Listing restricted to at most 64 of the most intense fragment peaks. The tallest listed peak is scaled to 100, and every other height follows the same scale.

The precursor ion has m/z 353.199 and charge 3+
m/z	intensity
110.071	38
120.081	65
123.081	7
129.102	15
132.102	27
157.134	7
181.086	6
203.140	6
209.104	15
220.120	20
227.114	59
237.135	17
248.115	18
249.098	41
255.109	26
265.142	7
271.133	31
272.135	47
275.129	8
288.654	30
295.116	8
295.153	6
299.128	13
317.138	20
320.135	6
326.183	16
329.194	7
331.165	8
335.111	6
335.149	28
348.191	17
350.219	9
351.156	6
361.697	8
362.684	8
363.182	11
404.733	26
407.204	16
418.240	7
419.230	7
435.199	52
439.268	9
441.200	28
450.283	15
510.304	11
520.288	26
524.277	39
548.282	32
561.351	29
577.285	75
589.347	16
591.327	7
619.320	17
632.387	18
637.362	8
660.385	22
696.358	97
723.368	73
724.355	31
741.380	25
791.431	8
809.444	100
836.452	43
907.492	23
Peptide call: DRYLAIVHA 99%
Formula: C48H76N14O13
Calculated mass: 1056.5716 Da
Backbone bonds with an ion: 6 of 8
Order not shown by the fragments: D1-R2, H8-A9
Fragment ions:
- imm(H), 110.07
- y2-H2O, 209.10
- y2, 227.11
- b2-NH3, 255.11
- b2, 272.14
- y3, 326.18
- YLA internal, 348.19
- IVH internal, 350.22
- a3, 407.20
- b3, 435.20
- y4, 439.27
- y5, 510.30
- a4, 520.29
- b4, 548.28
- a5, 591.33
- b5, 619.32

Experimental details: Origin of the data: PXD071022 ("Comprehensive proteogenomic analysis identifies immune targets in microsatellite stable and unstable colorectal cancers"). Material from Homo sapiens was analysed. Sample conditions: material: primary tumor tissue (colon); clinical group: colorectal adenocarcinoma; extract: HLA class I peptides (W6/32 immunoprecipitation). Keep in mind that nobody digested this sample with a protease before measuring it. Measured on Orbitrap Ascend.